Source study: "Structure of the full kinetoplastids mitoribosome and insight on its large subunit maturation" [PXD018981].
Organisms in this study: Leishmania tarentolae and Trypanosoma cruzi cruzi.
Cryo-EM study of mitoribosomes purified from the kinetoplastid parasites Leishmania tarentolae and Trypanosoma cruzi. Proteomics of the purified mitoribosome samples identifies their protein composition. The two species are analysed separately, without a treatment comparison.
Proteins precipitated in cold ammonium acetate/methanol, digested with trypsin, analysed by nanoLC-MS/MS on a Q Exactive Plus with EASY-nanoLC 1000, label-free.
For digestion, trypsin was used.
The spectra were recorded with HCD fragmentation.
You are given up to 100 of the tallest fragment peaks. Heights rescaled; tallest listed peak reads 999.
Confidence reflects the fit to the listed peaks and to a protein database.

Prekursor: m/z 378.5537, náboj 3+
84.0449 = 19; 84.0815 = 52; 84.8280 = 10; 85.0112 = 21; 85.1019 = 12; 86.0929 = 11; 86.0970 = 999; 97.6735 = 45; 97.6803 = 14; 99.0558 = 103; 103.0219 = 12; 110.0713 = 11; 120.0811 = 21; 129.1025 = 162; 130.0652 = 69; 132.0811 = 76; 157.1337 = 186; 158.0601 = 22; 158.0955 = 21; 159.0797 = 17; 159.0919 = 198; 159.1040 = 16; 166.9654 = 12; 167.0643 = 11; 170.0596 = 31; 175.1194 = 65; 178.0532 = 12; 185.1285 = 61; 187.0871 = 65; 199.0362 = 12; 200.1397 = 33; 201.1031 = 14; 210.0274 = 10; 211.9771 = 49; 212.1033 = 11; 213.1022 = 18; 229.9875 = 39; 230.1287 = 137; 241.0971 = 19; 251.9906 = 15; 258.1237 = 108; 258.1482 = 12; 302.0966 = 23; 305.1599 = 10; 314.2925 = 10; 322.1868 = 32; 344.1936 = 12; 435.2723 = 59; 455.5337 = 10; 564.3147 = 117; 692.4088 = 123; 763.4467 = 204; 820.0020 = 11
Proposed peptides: {"LAWAKELFR": 0.99}
Mods: none; Molecular formula: C55H84N14O12; Precursor mass error: -0.0 ppm; Protein's organism: Leishmania tarentolae; Residues the ladder does not order: L1-A2
Interpreted peaks: [(86.10, "imm L/I"), (763.45, "y6"), (159.09, "imm W"), (157.13, "a2"), (230.13, "internal AW-CO"), (692.41, "y5"), (564.31, "y4"), (258.12, "internal AW"), (175.12, "y1"), (185.13, "b2"), (435.27, "y3"), (84.08, "imm K-NH3"), (200.14, "internal AK"), (322.19, "y2"), (120.08, "imm F"), (84.04, "imm E-H2O"), (305.16, "y2-NH3")]